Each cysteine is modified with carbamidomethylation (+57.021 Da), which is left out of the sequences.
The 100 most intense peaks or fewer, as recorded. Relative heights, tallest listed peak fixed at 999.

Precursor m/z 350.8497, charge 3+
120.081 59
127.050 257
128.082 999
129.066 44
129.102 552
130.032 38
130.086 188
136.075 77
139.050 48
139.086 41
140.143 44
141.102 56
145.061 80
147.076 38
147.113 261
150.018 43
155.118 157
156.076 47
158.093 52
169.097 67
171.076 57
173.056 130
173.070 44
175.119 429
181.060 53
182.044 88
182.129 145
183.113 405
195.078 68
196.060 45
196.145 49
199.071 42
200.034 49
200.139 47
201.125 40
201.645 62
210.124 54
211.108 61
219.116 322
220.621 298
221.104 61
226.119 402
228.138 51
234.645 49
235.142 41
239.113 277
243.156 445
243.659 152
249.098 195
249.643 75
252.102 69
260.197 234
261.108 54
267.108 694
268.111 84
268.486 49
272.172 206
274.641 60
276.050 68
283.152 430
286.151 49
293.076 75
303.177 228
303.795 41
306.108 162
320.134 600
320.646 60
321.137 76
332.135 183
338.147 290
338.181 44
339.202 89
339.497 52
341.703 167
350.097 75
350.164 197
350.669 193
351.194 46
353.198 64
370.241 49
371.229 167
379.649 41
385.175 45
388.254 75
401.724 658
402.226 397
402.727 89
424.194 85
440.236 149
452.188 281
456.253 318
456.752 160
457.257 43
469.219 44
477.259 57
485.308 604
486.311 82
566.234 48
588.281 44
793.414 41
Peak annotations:
y1: 147.113
y2: 260.197
y3: 388.254
y4: 485.308
y4++: 243.156
b2: 267.108
b3: 338.147
b4: 452.188
b5: 566.234
y1-H2O: 129.102
y1-NH3: 130.086
y3-NH3: 371.229
y4-NH3++: 234.645
b2-H2O: 249.098
b3-H2O: 320.134
a2: 239.113
a4: 424.194
int(PQL): 339.202
y4++ 13C: 243.659
b2 13C: 268.111
b3-H2O 13C: 321.137
y4 13C: 486.311
Assignment: HEANNPQLK [confident, 99%]
Modified residues: none
Theoretical neutral mass: 1049.5254 Da
Mass error: +1.8 ppm
Explained intensity: 36%
Order not fixed by the main ion series: H1-E2

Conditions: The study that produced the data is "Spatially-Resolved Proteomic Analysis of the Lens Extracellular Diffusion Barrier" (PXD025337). Derived from Bos taurus. Conditions of this sample: material: lens cortex (laser capture microdissected). Enzymatic digestion was performed using trypsin. Note that the data were acquired on Q Exactive Plus with HCD fragmentation.